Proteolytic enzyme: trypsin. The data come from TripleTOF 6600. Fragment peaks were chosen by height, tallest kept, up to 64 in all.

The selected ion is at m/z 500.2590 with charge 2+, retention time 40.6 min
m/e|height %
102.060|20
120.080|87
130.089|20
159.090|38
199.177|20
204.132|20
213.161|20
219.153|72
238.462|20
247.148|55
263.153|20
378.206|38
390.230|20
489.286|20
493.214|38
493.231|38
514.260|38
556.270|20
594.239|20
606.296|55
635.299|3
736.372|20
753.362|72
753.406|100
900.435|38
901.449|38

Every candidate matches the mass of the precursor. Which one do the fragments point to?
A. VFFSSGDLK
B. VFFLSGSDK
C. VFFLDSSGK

Which one? C, VFFLDSSGK.

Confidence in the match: secure
Fragment matches:
immonium F	120.080
y1-NH3	130.089
y2	204.132
a2	219.153
b2	247.148
y4	378.206
b4-H2O	489.286
y5	493.231
y6	606.296
y7-NH3	736.372
y7	753.362
y8	900.435
y8 13C	901.449